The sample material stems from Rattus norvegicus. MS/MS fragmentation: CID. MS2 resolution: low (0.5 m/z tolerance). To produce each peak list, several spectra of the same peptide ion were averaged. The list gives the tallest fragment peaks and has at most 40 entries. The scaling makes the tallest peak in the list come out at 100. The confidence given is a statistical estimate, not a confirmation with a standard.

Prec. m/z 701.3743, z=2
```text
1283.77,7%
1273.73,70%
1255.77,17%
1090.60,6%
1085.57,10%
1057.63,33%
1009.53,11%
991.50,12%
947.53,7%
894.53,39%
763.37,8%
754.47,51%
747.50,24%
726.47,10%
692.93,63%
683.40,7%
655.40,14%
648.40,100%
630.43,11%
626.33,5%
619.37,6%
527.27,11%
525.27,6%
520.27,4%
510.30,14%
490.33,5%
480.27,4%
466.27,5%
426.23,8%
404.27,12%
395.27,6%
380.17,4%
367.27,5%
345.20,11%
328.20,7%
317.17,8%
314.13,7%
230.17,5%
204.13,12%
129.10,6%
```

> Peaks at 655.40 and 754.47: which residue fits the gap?
Observed 99.07, residue mass 99.07, matched to valine (V).

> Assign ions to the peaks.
[(204.13, "y2 +GK"), (404.27, "y4 +SL"), (648.40, "y6 +PF"), (747.50, "y7 +V"), (894.53, "y8 +F"), (1057.63, "y9 +Y"), (1273.73, "y11 +TD"), (230.17, "b2 +KT"), (345.20, "b3 +D"), (655.40, "b5 +YF"), (754.47, "b6 +V"), (426.23, "b7++ +P"), (1085.57, "b9 +FS"), (1255.77, "b11 +LG"), (129.10, "y1-H2O"), (630.43, "y6-H2O"), (328.20, "b3-NH3"), (490.33, "b4-H2O"), (480.27, "a4"), (726.47, "a6")]

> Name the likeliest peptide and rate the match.
KTDYFVPFSLGK - high, 99%

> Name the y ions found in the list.
y2, y4, y6, y7, y8, y9 and y11.

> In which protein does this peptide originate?
Cytochrome P450 2C23 (Cyp2c23, P24470), residues 425 to 436.

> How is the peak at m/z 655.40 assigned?
For m/z 655.40, the assignment is b5: the first 5 residues (KTDYF), charge 1+.

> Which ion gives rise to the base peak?
What appears at m/z 648.40 is y6, namely the last 6 residues (PFSLGK), charge 1+.